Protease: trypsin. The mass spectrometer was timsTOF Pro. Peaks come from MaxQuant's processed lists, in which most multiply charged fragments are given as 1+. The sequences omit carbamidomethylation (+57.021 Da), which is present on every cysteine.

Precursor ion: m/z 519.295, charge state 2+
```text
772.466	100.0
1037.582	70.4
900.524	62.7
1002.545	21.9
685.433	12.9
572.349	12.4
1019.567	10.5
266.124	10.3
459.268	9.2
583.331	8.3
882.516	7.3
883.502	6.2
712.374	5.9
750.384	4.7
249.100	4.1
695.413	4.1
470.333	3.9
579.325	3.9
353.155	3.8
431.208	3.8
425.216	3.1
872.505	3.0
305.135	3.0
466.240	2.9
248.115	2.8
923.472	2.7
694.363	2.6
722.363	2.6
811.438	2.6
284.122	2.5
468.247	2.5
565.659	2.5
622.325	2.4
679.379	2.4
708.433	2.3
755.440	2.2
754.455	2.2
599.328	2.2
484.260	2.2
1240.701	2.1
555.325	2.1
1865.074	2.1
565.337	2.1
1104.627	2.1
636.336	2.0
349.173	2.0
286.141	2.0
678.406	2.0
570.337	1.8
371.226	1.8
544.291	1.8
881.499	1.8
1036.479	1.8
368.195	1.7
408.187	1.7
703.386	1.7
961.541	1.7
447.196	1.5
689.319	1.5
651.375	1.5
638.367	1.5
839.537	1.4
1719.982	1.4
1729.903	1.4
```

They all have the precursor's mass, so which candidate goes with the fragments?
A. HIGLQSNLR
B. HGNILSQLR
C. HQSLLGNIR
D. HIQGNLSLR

C. b and y ion matches: 3 for A, 3 for B, 10 for C and 2 for D.

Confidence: 99%
Peaks accounted for: 459.268 (y4) | 572.349 (y5) | 685.433 (y6) | 772.466 (y7) | 900.524 (y8) | 266.124 (b2) | 353.155 (b3) | 466.240 (b4) | 579.325 (b5) | 750.384 (b7) | 555.325 (y5-NH3) | 754.455 (y7-H2O) | 755.440 (y7-NH3) | 882.516 (y8-H2O) | 883.502 (y8-NH3) | 248.115 (b2-H2O) | 249.100 (b2-NH3) | 1037.582 (parent) | 371.226 (int. SLLG)